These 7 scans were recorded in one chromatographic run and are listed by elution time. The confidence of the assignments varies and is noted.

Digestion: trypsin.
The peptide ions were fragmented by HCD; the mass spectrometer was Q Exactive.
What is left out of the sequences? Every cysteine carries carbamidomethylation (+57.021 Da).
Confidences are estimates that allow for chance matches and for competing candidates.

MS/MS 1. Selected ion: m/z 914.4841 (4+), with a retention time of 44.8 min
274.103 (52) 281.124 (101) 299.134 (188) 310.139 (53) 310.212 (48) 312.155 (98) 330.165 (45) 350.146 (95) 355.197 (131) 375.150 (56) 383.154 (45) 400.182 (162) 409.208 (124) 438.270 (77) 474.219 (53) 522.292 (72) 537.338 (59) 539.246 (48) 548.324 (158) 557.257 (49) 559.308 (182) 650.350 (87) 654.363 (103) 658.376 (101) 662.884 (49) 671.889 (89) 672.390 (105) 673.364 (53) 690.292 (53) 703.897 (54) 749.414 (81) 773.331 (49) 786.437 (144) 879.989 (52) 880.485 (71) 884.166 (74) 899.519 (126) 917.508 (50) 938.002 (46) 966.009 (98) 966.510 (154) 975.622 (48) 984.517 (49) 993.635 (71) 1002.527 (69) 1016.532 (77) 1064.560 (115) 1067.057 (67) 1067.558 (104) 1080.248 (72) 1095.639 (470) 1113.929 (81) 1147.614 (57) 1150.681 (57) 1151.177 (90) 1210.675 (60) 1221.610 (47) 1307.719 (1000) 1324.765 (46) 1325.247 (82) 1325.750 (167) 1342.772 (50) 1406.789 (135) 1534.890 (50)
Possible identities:
1. NTTTGDSLTDPDHPLILESLKVPDPVIQVSVEPK [strong, 90%]
Intensity explained: 67%
Explained peaks:
m/z 559.308: y5
m/z 658.376: y6
m/z 786.437: y7
m/z 899.519: y8
m/z 1095.639: y10
m/z 548.324: y10(2+)
m/z 1210.675: y11
m/z 1307.719: y12
m/z 654.363: y12(2+)
m/z 1406.789: y13
m/z 703.897: y13(2+)
m/z 1534.890: y14
m/z 1150.681: y21(2+)
m/z 1325.247: y24(2+)
m/z 355.197: y3-18
m/z 299.134: b3-18
m/z 400.182: b4-18
m/z 773.331: b8-17
m/z 274.103: int TGD
m/z 310.139: int PDP
m/z 310.212: int PVI
m/z 312.155: int VPD
m/z 330.165: int LTD
m/z 350.146: int PDH
m/z 375.150: int TTGD
m/z 409.208: int VPDP
m/z 438.270: int PVIQ
m/z 522.292: int PDPVI
m/z 537.338: int PVIQV
m/z 650.350: int PDPVIQ
m/z 673.364: int PDHPLI
m/z 1151.177: y21(2+) iso1
m/z 1325.750: y24(2+) iso1

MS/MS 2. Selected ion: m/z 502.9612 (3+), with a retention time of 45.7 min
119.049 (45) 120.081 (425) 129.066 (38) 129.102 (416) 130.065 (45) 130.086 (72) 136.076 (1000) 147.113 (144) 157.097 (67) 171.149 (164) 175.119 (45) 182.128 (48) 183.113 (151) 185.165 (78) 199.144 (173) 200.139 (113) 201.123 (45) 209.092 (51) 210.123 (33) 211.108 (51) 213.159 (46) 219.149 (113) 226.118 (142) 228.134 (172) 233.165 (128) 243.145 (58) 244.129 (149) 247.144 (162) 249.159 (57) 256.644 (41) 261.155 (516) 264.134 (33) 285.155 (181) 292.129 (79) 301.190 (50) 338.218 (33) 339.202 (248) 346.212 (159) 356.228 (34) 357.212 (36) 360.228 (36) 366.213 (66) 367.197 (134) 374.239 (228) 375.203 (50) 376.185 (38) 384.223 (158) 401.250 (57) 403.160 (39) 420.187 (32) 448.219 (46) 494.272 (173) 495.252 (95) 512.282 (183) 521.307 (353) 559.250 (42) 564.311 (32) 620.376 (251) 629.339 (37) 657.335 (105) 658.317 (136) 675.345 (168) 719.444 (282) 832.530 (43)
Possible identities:
1. QVGVQYIVVFLNK [moderate, 75%]
Explained peaks:
m/z 147.113: y1
m/z 261.155: y2
m/z 374.239: y3
m/z 521.307: y4
m/z 620.376: y5
m/z 719.444: y6
m/z 360.228: y6(2+)
m/z 832.530: y7
m/z 228.134: b2
m/z 285.155: b3
m/z 384.223: b4
m/z 512.282: b5
m/z 675.345: b6
m/z 129.102: y1-18
m/z 130.086: y1-17
m/z 243.145: y2-18
m/z 244.129: y2-17
m/z 356.228: y3-18
m/z 357.212: y3-17
m/z 210.123: b2-18
m/z 211.108: b2-17
m/z 366.213: b4-18
m/z 367.197: b4-17
m/z 494.272: b5-18
m/z 495.252: b5-17
m/z 657.335: b6-18
m/z 658.317: b6-17
m/z 200.139: a2
m/z 157.097: int VG
m/z 171.149: int VV-28
m/z 185.165: int IV-28
m/z 199.144: int VV
m/z 213.159: int IV
m/z 219.149: int VF-28
m/z 247.144: int VF
m/z 264.134: int QY-28
m/z 292.129: int QY
m/z 346.212: int VVF
m/z 375.203: int FLN
m/z 448.219: int GVQY
m/z 120.081: immonium F
m/z 136.076: immonium Y

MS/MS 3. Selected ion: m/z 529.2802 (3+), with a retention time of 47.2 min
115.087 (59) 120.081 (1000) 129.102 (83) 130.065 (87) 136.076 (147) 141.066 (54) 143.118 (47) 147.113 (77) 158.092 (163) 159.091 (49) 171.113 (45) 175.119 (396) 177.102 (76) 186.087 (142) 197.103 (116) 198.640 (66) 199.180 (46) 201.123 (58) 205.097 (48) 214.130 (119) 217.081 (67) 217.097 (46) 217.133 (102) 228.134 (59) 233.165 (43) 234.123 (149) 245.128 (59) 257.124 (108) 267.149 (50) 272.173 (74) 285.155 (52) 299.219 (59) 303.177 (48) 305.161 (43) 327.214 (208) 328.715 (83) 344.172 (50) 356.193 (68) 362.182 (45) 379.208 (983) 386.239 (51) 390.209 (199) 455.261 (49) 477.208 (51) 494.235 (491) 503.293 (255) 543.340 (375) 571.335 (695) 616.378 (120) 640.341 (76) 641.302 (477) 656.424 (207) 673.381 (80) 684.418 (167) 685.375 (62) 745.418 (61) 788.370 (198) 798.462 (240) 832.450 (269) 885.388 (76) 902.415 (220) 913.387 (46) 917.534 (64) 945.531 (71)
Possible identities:
1. GR[Methyl]VPFINFFDGFR [very weak, 25%]
2. GR[Methyl]VPFLNFFDGFR [very weak, 25%]
The sequence fits with Ile and with Leu.
Explained peaks under the best match:
m/z 175.119: y1
m/z 379.208: y3
m/z 494.235: y4
m/z 641.302: y5
m/z 788.370: y6
m/z 902.415: y7
m/z 327.214: b3
m/z 571.335: b5
m/z 684.418: b6
m/z 798.462: b7
m/z 945.531: b8
m/z 158.092: y1-17
m/z 305.161: y2-17
m/z 362.182: y3-17
m/z 477.208: y4-17
m/z 885.388: y7-17
m/z 299.219: a3
m/z 543.340: a5
m/z 656.424: a6
m/z 917.534: a8
m/z 177.102: int GF-28
m/z 205.097: int GF
m/z 217.133: int PF-28
m/z 228.134: int IN
m/z 245.128: int PF
m/z 120.081: immonium F

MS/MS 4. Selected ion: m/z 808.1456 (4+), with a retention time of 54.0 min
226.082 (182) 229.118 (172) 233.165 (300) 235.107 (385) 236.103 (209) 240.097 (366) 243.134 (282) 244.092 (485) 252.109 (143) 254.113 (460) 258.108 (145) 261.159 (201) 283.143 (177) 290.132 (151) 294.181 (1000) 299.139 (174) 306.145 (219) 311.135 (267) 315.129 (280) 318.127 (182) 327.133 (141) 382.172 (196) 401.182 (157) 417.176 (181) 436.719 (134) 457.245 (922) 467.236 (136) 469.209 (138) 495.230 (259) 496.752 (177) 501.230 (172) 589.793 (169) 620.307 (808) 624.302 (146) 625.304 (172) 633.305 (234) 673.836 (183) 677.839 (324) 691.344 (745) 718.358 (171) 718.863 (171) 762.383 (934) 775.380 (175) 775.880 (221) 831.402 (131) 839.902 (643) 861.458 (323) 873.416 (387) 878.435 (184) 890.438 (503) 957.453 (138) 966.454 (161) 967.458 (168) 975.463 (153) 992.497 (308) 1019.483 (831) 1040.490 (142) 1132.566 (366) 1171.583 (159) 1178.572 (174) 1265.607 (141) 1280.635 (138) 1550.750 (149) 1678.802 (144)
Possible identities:
1. DKNHPAVVMWSVANEPSSFLEQAAYYFK at M+1 [very strong, 99%]
Intensity explained: 81%
Explained peaks:
m/z 294.181: y2
m/z 457.245: y3
m/z 620.307: y4
m/z 691.344: y5
m/z 890.438: y7
m/z 1019.483: y8
m/z 1132.566: y9
m/z 1550.750: y13
m/z 775.880: y13(2+)
m/z 495.230: b4
m/z 762.383: b7
m/z 861.458: b8
m/z 992.497: b9
m/z 496.752: b9(2+)
m/z 1178.572: b10
m/z 589.793: b10(2+)
m/z 1265.607: b11
m/z 633.305: b11(2+)
m/z 718.358: b13(2+)
m/z 775.380: b14(2+)
m/z 1678.802: b15
m/z 839.902: b15(2+)
m/z 975.463: b18(2+)
m/z 873.416: y7-17
m/z 624.302: b11-18(2+)
m/z 673.836: b12-18(2+)
m/z 966.454: b18-18(2+)
m/z 1040.490: b19-17(2+)
m/z 467.236: a4
m/z 226.082: int NE-18
m/z 233.165: int FL-28
m/z 235.107: int SF
m/z 240.097: int EQ-18
m/z 243.134: int LE
m/z 244.092: int NE
m/z 252.109: int NH
m/z 258.108: int EQ
m/z 261.159: int FL
m/z 290.132: int MW-28
m/z 299.139: int YY-28
m/z 306.145: int AAY
m/z 315.129: int ANE
m/z 318.127: int MW
m/z 327.133: int YY
m/z 469.209: int AAYY
m/z 718.863: b13(2+) iso1

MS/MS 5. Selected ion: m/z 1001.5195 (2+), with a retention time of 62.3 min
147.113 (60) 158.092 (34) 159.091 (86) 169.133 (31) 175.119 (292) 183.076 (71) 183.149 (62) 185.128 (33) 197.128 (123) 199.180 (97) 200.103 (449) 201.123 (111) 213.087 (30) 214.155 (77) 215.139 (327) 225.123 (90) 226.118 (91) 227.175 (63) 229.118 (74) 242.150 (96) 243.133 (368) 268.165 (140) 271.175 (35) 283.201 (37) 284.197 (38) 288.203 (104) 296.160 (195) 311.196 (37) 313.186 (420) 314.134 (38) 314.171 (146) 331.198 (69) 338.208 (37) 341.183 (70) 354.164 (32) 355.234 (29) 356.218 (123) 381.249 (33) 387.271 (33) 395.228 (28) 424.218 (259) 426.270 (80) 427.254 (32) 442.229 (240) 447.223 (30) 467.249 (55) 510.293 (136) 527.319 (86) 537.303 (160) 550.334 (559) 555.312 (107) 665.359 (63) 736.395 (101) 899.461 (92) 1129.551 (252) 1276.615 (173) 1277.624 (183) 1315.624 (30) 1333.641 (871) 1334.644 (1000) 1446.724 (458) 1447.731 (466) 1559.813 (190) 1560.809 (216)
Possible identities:
1. ELAQLLGFETYADYVLR at M+1 [very strong, 99%]
Intensity explained: 84%
Explained peaks:
m/z 175.119: y1
m/z 288.203: y2
m/z 387.271: y3
m/z 550.334: y4
m/z 665.359: y5
m/z 736.395: y6
m/z 899.461: y7
m/z 1129.551: y9
m/z 1276.615: y10
m/z 1333.641: y11
m/z 1446.724: y12
m/z 1559.813: y13
m/z 243.133: b2
m/z 314.171: b3
m/z 442.229: b4
m/z 555.312: b5
m/z 158.092: y1-17
m/z 271.175: y2-17
m/z 1315.624: y11-18
m/z 225.123: b2-18
m/z 296.160: b3-18
m/z 424.218: b4-18
m/z 537.303: b5-18
m/z 215.139: a2
m/z 527.319: a5
m/z 185.128: int LA
m/z 199.180: int LL-28
m/z 200.103: int AQ
m/z 214.155: int QL-28
m/z 227.175: int LL
m/z 242.150: int QL
m/z 284.197: int LLG
m/z 313.186: int LAQ
m/z 355.234: int QLL
m/z 426.270: int LAQL
m/z 447.223: int LGFE
m/z 1277.624: y10 iso1
m/z 1334.644: y11 iso1
m/z 1447.731: y12 iso1
m/z 1560.809: y13 iso1

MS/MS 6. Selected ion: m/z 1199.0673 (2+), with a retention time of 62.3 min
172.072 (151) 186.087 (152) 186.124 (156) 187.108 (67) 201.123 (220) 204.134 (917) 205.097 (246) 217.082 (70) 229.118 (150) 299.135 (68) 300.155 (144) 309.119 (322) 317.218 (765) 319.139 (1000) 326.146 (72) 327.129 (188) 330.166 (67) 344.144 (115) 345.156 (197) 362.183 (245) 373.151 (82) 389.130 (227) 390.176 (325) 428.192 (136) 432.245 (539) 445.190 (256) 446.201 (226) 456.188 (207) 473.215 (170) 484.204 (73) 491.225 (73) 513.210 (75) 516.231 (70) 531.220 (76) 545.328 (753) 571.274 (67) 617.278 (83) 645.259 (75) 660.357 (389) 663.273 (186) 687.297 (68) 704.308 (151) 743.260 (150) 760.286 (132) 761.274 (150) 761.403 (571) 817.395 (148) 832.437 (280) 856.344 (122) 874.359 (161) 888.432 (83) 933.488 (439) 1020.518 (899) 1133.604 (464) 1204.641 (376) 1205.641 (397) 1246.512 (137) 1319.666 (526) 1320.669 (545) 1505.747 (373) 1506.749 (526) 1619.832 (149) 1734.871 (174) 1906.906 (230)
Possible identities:
1. FGNATGDDLWDALSTATDLDIGK at M+1 [very strong, 99%]
Intensity explained: 81%
Explained peaks:
m/z 204.134: y2
m/z 317.218: y3
m/z 432.245: y4
m/z 545.328: y5
m/z 660.357: y6
m/z 761.403: y7
m/z 832.437: y8
m/z 933.488: y9
m/z 1020.518: y10
m/z 1133.604: y11
m/z 1204.641: y12
m/z 1319.666: y13
m/z 1505.747: y14
m/z 205.097: b2
m/z 319.139: b3
m/z 390.176: b4
m/z 491.225: b5
m/z 663.273: b7
m/z 186.124: y2-18
m/z 187.108: y2-17
m/z 373.151: b4-17
m/z 473.215: b5-18
m/z 531.220: b6-17
m/z 645.259: b7-18
m/z 760.286: b8-18
m/z 761.274: b8-17
m/z 874.359: b9-17
m/z 362.183: a4
m/z 172.072: int GN
m/z 186.087: int NA
m/z 201.123: int LS
m/z 217.082: int TD
m/z 229.118: int DL
m/z 300.155: int DAL
m/z 330.166: int TDL
m/z 344.144: int DDL
m/z 389.130: int TGDD
m/z 445.190: int TDLD
m/z 1205.641: y12 iso1
m/z 1320.669: y13 iso1
m/z 1506.749: y14 iso1

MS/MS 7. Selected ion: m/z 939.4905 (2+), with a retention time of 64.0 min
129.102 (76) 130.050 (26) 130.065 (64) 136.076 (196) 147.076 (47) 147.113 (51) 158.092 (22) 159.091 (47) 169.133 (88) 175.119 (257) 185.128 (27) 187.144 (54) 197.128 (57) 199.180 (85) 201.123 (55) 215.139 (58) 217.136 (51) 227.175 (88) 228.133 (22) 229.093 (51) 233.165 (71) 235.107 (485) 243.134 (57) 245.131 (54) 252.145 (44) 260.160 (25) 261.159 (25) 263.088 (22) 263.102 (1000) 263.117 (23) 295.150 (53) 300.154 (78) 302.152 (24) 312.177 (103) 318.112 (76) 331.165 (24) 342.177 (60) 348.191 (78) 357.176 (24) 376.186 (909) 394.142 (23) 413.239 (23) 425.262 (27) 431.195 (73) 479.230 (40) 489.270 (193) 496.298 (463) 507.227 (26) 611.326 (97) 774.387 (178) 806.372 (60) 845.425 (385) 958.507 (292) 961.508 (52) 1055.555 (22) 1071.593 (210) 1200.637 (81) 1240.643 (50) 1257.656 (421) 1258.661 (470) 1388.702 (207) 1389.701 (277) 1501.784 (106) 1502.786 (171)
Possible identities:
1. DFILMGELIAYDALHR at M+1 [very strong, 99%]
Intensity explained: 88%
Explained peaks:
m/z 175.119: y1
m/z 312.177: y2
m/z 425.262: y3
m/z 496.298: y4
m/z 611.326: y5
m/z 774.387: y6
m/z 845.425: y7
m/z 958.507: y8
m/z 1071.593: y9
m/z 1200.637: y10
m/z 1257.656: y11
m/z 1388.702: y12
m/z 1501.784: y13
m/z 263.102: b2
m/z 376.186: b3
m/z 489.270: b4
m/z 806.372: b7
m/z 158.092: y1-17
m/z 295.150: y2-17
m/z 235.107: a2
m/z 348.191: a3
m/z 185.128: int IA
m/z 199.180: int IL-28
m/z 215.139: int EL-28
m/z 217.136: int LM-28
m/z 227.175: int IL
m/z 233.165: int FI-28
m/z 243.134: int EL
m/z 245.131: int LM
m/z 261.159: int FI
m/z 300.154: int GEL
m/z 302.152: int LMG
m/z 318.112: int MGE
m/z 413.239: int GELI
m/z 431.195: int LMGE
m/z 136.076: immonium Y
m/z 1258.661: y11 iso1
m/z 1389.701: y12 iso1
m/z 1502.786: y13 iso1